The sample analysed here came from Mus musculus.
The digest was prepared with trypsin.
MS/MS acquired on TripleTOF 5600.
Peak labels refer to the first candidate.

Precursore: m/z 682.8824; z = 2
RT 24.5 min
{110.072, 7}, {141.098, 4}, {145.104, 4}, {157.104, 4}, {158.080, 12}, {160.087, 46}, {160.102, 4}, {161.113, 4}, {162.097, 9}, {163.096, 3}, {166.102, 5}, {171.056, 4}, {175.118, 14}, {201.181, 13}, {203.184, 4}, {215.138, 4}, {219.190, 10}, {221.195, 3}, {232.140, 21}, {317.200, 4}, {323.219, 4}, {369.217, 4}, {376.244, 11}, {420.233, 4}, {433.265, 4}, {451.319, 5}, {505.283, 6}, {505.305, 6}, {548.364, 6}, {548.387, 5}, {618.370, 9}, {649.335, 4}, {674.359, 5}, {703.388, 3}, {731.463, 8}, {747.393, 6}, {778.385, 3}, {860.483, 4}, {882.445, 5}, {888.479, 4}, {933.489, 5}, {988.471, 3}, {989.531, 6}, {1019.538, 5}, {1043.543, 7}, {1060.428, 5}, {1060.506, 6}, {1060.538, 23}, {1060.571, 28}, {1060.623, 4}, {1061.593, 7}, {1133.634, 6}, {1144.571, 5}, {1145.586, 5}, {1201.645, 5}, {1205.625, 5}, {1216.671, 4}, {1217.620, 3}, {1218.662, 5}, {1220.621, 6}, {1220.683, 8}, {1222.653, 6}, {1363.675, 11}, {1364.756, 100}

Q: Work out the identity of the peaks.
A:
y1: 175.118
y2: 232.140
y7: 747.393
y8: 860.483
y9: 989.531
b1: 376.244
b2: 505.283
b3: 618.370
b4: 731.463
b8: 1133.634
p: 1364.756

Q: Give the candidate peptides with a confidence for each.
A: (+304.21)-AEIITVSDGR (firm)

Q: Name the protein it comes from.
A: Vacuolar protein-sorting-associated protein 25 (Vps25, Q9CQ80), residues 162 to 171.

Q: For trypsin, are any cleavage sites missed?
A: No missed sites.